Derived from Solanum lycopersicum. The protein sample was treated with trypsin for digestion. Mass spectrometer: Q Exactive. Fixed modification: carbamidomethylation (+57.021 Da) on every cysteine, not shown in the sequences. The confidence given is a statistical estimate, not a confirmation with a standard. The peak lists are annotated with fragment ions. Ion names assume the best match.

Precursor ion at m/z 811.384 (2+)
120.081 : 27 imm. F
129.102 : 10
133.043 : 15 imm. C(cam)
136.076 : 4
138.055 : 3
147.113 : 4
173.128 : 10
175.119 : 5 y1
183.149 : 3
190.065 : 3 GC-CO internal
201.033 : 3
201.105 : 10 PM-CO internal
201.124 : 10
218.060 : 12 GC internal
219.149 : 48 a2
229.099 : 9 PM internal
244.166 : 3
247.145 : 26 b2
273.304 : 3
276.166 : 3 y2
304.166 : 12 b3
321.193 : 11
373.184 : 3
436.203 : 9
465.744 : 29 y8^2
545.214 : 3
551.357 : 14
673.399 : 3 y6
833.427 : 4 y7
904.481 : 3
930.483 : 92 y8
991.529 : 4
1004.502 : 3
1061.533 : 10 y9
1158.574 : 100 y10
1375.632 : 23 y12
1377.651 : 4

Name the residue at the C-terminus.
R (arginine).

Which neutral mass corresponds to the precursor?
Using (m/z − 1.00728) × 2, the mass is 1620.753 Da.

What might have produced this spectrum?
FVGCPMPCGVQLTR
Confidence in the match: confident
Could also be: none

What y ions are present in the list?
y1, y2, y6, y7, y8, y9, y10 and y12.